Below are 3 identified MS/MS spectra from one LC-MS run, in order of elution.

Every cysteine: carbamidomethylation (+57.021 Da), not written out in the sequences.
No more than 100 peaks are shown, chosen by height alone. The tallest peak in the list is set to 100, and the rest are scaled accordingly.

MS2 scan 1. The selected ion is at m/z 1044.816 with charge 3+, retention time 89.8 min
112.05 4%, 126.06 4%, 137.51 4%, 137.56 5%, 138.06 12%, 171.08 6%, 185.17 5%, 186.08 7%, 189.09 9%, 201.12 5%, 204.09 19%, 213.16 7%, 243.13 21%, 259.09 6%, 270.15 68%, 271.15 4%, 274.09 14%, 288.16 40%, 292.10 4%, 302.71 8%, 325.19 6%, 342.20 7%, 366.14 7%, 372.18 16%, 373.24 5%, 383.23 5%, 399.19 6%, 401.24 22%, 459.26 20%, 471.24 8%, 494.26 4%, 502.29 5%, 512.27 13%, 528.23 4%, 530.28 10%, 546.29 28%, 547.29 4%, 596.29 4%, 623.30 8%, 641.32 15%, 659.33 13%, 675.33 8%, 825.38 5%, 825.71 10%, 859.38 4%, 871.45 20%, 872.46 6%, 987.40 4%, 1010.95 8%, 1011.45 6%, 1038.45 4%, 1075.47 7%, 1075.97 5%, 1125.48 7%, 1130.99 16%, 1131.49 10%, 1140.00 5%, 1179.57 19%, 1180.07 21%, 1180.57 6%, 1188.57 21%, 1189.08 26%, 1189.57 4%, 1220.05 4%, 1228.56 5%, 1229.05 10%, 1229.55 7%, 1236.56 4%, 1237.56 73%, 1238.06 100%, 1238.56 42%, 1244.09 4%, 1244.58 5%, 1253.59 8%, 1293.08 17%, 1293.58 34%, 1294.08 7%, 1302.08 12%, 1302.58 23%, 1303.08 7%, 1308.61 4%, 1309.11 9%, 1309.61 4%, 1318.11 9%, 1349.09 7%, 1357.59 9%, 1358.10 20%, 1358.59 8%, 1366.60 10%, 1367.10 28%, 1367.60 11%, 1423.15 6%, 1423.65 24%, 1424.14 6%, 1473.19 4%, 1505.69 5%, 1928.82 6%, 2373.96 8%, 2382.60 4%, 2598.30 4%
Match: STVLEEPVQEDATQETHISS[Phospho]PVESPSQK (90%); or STVLEEPVQEDATQETHIS[Phospho]SPVESPSQK (10%)
The peaks do not settle the modification site.
Mods: phosphorylation on S20
Cleavages seen: 13 of 27
Matched peaks under the best match: 1238.06 y22(2+) isotope; 1237.56 y22(2+); 270.15 b3-H2O; 1238.56 y22(2+) 2nd isotope; 288.16 b3; 1293.58 y23-NH3(2+); 1367.10 y24(2+) isotope; 546.29 y5; 1189.08 y22-H3PO4(2+) isotope; 1302.58 y23(2+) isotope; 401.24 b4; 1188.57 y22-H3PO4(2+); 243.13 int LE; 459.26 y4; 871.45 y8; 1293.08 y23-H2O(2+); 1130.99 y20-NH3(2+); 372.18 int LEE; 641.32 b6-H2O; 512.27 b5-H2O; 659.33 b6; 1302.08 y23(2+); 1367.60 y24(2+) 2nd isotope; 1229.05 y22-NH3(2+); 530.28 b5; 1131.49 y20-NH3(2+) isotope; 1366.60 y24(2+); 189.09 b2; 471.24 int VLEE; 675.33 y6; 1010.95 y18(2+); 1294.08 y23-NH3(2+) isotope; 1303.08 y23(2+) 2nd isotope; 1075.47 y19(2+); 1229.55 y22-NH3(2+) isotope; 1125.48 y10; 342.20 int VLE; 213.16 int VL; 171.08 b2-H2O; 1423.15 y25(2+); 325.19 int PVQ; 872.46 y8 isotope; 259.09 int EE; 1011.45 y18(2+) isotope; 383.23 b4-H2O; 502.29 a5; 373.24 a4; 185.17 int VL-CO; 1075.97 y19(2+) isotope; 1228.56 y22-H2O(2+); 201.12 int TV; 1038.45 y9; 547.29 y5 isotope; 271.15 b3-H2O isotope

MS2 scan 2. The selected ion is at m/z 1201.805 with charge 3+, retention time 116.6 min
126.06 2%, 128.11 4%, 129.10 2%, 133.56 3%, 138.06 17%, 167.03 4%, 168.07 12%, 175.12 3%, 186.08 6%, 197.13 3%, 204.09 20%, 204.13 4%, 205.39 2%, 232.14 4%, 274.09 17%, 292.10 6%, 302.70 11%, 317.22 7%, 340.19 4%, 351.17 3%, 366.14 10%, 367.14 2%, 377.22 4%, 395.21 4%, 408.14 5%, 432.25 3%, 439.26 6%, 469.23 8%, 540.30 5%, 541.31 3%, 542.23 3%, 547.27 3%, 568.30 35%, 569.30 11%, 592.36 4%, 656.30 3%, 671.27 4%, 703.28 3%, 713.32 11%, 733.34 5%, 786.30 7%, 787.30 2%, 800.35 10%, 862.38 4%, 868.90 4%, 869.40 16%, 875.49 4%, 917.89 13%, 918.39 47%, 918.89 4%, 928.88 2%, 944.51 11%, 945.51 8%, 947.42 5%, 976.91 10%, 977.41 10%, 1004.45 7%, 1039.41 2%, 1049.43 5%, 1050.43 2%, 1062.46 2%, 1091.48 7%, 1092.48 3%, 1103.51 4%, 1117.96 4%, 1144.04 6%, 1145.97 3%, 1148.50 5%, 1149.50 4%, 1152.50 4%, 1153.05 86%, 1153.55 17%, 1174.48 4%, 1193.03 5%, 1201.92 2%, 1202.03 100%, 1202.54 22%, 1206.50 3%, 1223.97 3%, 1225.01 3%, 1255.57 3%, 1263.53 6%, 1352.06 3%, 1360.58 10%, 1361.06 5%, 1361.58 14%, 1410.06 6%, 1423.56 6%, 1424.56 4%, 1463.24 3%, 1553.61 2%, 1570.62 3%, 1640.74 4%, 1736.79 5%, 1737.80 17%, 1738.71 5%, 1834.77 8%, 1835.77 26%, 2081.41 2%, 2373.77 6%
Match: SSGFYEDPSSTGGPDS[Phospho]PPSTFCGDSGFSGSSSYGR (98%)
Mods: phosphorylation on S16
Cleavages seen: 17 of 34
Matched peaks: 713.32 y7; 977.41 y19(2+) isotope; 976.91 y19(2+); 800.35 y8; 786.30 b7; 1091.48 y11; 1004.45 y10; 1423.56 y14; 1263.53 y13; 947.42 y9; 1174.48 y24-H3PO4(2+); 1424.56 y14 isotope; 232.14 y2; 671.27 b6; 395.21 y3; 1092.48 y11 isotope; 1570.62 y15; 1206.50 y12; 1145.97 y23-H3PO4(2+); 1225.01 y25-H3PO4(2+); 175.12 y1; 703.28 y14-H2O(2+); 656.30 y6; 542.23 b5; 787.30 b7 isotope; 1553.61 b16-H3PO4; 1039.41 b10-H2O

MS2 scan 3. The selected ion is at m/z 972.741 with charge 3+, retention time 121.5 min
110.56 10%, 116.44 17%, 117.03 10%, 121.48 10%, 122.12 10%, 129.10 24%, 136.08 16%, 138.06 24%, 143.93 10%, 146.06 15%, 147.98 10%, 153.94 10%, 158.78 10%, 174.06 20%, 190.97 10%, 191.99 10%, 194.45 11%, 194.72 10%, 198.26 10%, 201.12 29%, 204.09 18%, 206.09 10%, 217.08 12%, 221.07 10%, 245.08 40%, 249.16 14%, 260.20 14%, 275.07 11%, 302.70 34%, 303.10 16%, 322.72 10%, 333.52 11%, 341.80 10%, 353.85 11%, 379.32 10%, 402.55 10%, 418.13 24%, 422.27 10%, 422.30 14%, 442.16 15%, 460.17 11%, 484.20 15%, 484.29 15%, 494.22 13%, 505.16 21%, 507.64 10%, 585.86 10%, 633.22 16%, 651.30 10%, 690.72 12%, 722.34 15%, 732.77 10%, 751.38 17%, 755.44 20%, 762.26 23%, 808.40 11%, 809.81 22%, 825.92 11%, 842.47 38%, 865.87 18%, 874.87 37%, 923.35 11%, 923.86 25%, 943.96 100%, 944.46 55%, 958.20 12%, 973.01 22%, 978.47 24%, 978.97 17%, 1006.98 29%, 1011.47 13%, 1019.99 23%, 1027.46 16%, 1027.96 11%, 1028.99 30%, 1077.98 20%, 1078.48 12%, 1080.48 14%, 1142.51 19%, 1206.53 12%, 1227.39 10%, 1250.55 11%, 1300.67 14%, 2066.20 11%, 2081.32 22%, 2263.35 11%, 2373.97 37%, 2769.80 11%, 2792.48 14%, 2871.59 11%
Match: [Acetyl]-MEDSQETS[Phospho]PSSNNSSEELSSALHLSK (98%)
Mods: acetylation on the N-terminus and phosphorylation on S8
Cleavages seen: 14 of 25
Matched peaks: 943.96 y18(2+); 944.46 y18(2+) isotope; 842.47 y8; 1028.99 y20-H3PO4(2+); 129.10 y1-H2O; 418.13 b3; 978.47 y19-H3PO4(2+); 762.26 b6; 505.16 b4; 174.06 b1; 755.44 y7; 1077.98 y20(2+); 1142.51 y21(2+); 751.38 y14(2+); 978.97 y19-H3PO4(2+) isotope; 303.10 b2; 633.22 b5; 1027.46 y19(2+); 484.29 y4; 146.06 a1; 1300.67 y12; 1078.48 y20(2+) isotope; 1206.53 y22(2+); 460.17 int EDSQ; 808.40 y15(2+); 1027.96 y19(2+) isotope

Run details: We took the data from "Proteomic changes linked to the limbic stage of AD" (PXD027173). Sample origin: Homo sapiens. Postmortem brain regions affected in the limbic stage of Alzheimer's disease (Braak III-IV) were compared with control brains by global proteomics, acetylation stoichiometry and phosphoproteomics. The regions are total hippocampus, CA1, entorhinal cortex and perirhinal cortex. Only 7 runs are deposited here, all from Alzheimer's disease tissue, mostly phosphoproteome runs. Experimental condition: material: brain tissue, hippocampal formation; clinical group: Alzheimer's disease (Braak stage III-IV); extract: Fe(III)-IMAC phosphopeptide enrichment. Proteolysis: trypsin. Spectra from Q Exactive HF, fragmentation method HCD.